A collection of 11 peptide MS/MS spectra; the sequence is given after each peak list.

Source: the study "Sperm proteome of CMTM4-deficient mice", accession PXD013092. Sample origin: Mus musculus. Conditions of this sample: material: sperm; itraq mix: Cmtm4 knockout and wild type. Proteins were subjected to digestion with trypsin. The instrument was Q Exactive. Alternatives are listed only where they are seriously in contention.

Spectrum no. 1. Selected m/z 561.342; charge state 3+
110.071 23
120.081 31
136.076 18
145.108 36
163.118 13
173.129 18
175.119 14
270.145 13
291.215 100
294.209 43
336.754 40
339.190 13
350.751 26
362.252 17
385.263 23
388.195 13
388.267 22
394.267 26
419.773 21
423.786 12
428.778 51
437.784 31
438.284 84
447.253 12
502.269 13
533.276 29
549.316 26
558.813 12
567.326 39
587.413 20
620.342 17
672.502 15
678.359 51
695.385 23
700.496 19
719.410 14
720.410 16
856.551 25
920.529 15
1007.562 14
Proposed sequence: (+144.10)-K(+144.10)LGISSLQEFK(+144.10)
Confidence: 99%
Formula: C69[13C]9H132N17[15N]3O20 | Order taken from the database: K1-G3
Fragment matches: imm. F at 120.081, cleaved tag at 145.108, y1 at 291.215, b3^2+ at 294.209, y4-H2O^2+ at 339.190, b4^2+ at 350.751, b5-H2O^2+ at 385.263, b5^2+ at 394.267, b6-H2O^2+ at 428.778, b6^2+ at 437.784, y2 at 438.284, y3-H2O at 549.316, y3 at 567.326, b3 at 587.413, a4 at 672.502, y4-NH3 at 678.359, y4 at 695.385, b4 at 700.496, b6-H2O at 856.551

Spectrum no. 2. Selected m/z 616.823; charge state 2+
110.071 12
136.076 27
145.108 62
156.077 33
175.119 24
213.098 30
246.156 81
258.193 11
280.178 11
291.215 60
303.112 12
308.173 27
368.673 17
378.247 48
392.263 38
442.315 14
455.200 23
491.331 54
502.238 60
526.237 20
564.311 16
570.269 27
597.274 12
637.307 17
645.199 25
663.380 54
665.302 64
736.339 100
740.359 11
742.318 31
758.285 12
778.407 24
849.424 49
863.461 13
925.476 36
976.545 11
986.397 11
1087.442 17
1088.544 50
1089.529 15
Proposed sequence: (+144.10)-YFDGDLSK(+144.10)
Confidence: 99%
Formula: C51[13C]6H85N11[15N]2O17 | Order taken from the database: G4-D5
Fragment matches: imm. Y at 136.076, cleaved tag at 145.108, a1 at 280.178, y1 at 291.215, b1 at 308.173, y2 at 378.247, y3 at 491.331, b3 at 570.269, y5 at 663.380, b5 at 742.318, y6 at 778.407, y7 at 925.476

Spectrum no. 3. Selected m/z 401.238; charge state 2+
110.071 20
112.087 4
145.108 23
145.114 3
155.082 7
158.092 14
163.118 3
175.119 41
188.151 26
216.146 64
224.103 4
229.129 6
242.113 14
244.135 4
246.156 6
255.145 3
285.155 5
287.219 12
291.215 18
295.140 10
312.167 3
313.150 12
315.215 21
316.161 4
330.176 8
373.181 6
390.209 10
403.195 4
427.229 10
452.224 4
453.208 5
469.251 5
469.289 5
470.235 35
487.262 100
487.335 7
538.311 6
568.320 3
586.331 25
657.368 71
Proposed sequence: (+144.10)-AVPGSAR
Confidence: 99%
Formula: C31[13C]3H60N11[15N]O10 | Order taken from the database: none
Fragment matches: imm. R-NH3 at 112.087, cleaved tag at 145.108, internal PG at 155.082, y1-NH3 at 158.092, y1 at 175.119, a1 at 188.151, b1 at 216.146, internal PGS-H2O at 224.103, y2-NH3 at 229.129, internal PGS at 242.113, y5^2+ at 244.135, y2 at 246.156, y6-NH3^2+ at 285.155, a2 at 287.219, internal PGSA at 313.150, b2 at 315.215, y3-NH3 at 316.161, y4-NH3 at 373.181, y4 at 390.209, y5-H2O at 469.251, b4 at 469.289, y5-NH3 at 470.235, y5 at 487.262, b5-H2O at 538.311, y6-H2O at 568.320, y6 at 586.331

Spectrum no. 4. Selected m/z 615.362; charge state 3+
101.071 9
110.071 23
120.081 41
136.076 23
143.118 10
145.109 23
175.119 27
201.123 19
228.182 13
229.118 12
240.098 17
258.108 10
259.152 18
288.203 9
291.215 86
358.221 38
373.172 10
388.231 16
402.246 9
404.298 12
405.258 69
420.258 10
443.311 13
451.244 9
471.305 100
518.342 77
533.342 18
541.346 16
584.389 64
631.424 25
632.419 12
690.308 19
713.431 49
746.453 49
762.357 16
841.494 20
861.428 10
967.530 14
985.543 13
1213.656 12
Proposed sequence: (+144.10)-NVLLEQSGIDILNK(+144.10)
Confidence: 99%
Formula: C76[13C]6H142N20[15N]2O25 | Order taken from the database: S7-G8
Fragment matches: imm. Q at 101.071, cleaved tag at 145.109, internal ID-CO at 201.123, internal ID at 229.118, internal EQ-H2O at 240.098, internal EQ at 258.108, b1 at 259.152, y1 at 291.215, b2 at 358.221, internal SGID at 373.172, y2-NH3 at 388.231, y2 at 405.258, a3 at 443.311, b3 at 471.305, y3 at 518.342, b4 at 584.389, y4 at 631.424, b5 at 713.431, y5 at 746.453, b6 at 841.494, b8-H2O at 967.530, b8 at 985.543, b10 at 1213.656

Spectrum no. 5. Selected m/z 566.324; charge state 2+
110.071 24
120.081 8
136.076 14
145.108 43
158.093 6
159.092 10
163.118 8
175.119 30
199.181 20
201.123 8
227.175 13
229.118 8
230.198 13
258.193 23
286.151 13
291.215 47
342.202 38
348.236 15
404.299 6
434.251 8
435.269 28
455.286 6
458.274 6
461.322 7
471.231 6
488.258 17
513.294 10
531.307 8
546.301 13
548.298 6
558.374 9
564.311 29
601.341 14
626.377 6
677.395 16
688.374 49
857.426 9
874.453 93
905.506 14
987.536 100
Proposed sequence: (+144.10)-LWSLGQQR
Confidence: 99%
Formula: C48[13C]3H82N15[15N]O13 | Order taken from the database: G5-Q7
Fragment matches: cleaved tag at 145.108, y1-NH3 at 158.093, imm. W at 159.092, y1 at 175.119, a1 at 230.198, b1 at 258.193, y2-NH3 at 286.151, y4-NH3 at 471.231, y4 at 488.258, b3-H2O at 513.294, b3 at 531.307, y5 at 601.341, b4-H2O at 626.377, y6 at 688.374, y7-NH3 at 857.426, y7 at 874.453

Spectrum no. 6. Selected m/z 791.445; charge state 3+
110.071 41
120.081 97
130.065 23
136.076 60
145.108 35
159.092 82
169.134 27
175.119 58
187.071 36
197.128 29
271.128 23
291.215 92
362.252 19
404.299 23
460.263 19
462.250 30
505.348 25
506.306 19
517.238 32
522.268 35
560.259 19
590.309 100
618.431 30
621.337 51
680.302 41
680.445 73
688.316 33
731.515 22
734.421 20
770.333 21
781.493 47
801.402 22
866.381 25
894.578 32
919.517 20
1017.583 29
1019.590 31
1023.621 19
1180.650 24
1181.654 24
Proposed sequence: (+144.10)-ADGEYWLGLQNLHLLTLK(+144.10)
Confidence: 90%
Formula: C105[13C]6H174N26[15N]2O29 | Order taken from the database: A1-E4, L7-H13
Fragment matches: imm. H at 110.071, imm. Y at 136.076, cleaved tag at 145.108, imm. W at 159.092, y1 at 291.215, y2 at 404.299, y3 at 505.348, b4 at 517.238, y4 at 618.431, b5 at 680.302, y5 at 731.515, b6 at 866.381

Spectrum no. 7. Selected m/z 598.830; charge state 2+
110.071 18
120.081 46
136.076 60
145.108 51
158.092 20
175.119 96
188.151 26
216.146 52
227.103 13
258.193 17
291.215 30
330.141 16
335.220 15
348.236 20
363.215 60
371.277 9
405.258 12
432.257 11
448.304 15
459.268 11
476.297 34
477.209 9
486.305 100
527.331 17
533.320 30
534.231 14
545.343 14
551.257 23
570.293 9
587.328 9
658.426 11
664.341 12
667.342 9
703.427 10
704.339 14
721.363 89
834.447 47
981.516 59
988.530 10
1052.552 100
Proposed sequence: (+144.10)-AFIGLGFGDR
Confidence: 99%
Formula: C53[13C]3H85N14[15N]O14 | Order taken from the database: F7-D9
Fragment matches: imm. F at 120.081, cleaved tag at 145.108, y1-NH3 at 158.092, y1 at 175.119, a1 at 188.151, b1 at 216.146, y3-NH3 at 330.141, a2 at 335.220, b2 at 363.215, a3 at 448.304, b3 at 476.297, y4-NH3 at 477.209, b4 at 533.320, y5-NH3 at 534.231, y5 at 551.257, y6 at 664.341, b6 at 703.427, y7-NH3 at 704.339, y7 at 721.363, y8 at 834.447, y9 at 981.516

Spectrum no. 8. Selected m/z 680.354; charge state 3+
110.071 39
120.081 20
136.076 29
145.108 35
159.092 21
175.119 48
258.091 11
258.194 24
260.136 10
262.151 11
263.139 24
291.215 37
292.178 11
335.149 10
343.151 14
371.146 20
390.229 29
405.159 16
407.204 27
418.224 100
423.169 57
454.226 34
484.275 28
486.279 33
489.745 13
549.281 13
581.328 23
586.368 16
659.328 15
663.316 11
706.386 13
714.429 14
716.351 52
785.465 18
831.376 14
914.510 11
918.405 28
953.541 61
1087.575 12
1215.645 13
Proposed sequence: (+144.10)-DMEK(+144.10)DAFEAQLAQVR
Confidence: 99%
Formula: C82[13C]6H143N23[15N]2O28S | Order taken from the database: M2-D5, L11-V14
Fragment matches: imm. F at 120.081, cleaved tag at 145.108, y1 at 175.119, b1 at 260.136, b5^2+ at 454.226, b6^2+ at 489.745, y5 at 586.368, b9^2+ at 663.316, y6 at 714.429, y7 at 785.465, y8 at 914.510

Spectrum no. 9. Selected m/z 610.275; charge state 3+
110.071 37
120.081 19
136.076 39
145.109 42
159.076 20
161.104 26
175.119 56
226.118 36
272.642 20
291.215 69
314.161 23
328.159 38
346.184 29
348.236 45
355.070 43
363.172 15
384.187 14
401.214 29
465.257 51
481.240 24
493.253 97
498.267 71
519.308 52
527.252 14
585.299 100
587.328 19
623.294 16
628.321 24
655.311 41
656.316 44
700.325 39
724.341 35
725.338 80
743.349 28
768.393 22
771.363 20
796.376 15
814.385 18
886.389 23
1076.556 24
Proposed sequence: (+144.10)-SGGFYSAEDADSPPER
Confidence: 99%
Formula: C75[13C]3H113N20[15N]O30 | Order taken from the database: S1-G3, P14-E15
Fragment matches: imm. F at 120.081, imm. Y at 136.076, cleaved tag at 145.109, internal SA at 159.076, y1 at 175.119, b3 at 346.184, y3-NH3 at 384.187, y3 at 401.214, a4 at 465.257, y4-NH3 at 481.240, b4 at 493.253, y4 at 498.267, y5 at 585.299, a5 at 628.321, b5 at 656.316, y6 at 700.325, b6-H2O at 725.338, b6 at 743.349, y7 at 771.363, b7-H2O at 796.376, b7 at 814.385, y8 at 886.389

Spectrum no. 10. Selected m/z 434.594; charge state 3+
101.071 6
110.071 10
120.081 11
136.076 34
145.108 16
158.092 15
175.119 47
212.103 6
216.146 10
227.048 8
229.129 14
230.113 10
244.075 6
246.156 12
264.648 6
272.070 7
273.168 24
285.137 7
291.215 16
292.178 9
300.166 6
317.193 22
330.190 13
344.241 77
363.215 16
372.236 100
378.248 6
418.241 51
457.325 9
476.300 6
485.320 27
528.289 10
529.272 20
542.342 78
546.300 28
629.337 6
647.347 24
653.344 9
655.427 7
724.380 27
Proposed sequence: (+144.10)-AGVIGLTQTAAR
Confidence: 99%
Formula: C53[13C]3H100N17[15N]O17 | Order taken from the database: none
Fragment matches: imm. Q at 101.071, cleaved tag at 145.108, y1-NH3 at 158.092, y1 at 175.119, internal TQ-H2O at 212.103, b1 at 216.146, y2-NH3 at 229.129, internal TQ at 230.113, y2 at 246.156, y5-H2O^2+ at 264.648, b2 at 273.168, y3-NH3 at 300.166, y3 at 317.193, a3 at 344.241, b3 at 372.236, y4 at 418.241, a4 at 457.325, b4 at 485.320, y5-H2O at 528.289, y5-NH3 at 529.272, b5 at 542.342, y5 at 546.300, y6-H2O at 629.337, y6 at 647.347, b6 at 655.427

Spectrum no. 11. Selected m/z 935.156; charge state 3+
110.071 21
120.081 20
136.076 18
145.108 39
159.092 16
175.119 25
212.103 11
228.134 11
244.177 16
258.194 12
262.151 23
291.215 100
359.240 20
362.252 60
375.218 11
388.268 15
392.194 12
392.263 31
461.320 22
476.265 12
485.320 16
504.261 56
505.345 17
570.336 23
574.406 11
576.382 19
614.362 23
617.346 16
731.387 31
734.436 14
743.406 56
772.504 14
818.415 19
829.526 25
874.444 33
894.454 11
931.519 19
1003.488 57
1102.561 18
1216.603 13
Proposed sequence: (+144.10)-LLNEEMEVNLNQIQEQC(+57.02)LVAK(+144.10)
Confidence: 99%
Formula: C114[13C]6H203N31[15N]2O39S2 | Order taken from the database: L2-N3, L10-Q16
Fragment matches: cleaved tag at 145.108, internal LN at 228.134, b1 at 258.194, y1 at 291.215, y2 at 362.252, y3 at 461.320, b3 at 485.320, y4 at 574.406, b4 at 614.362, y5 at 734.436, b5 at 743.406, b6 at 874.444, b7 at 1003.488, b8 at 1102.561, b9 at 1216.603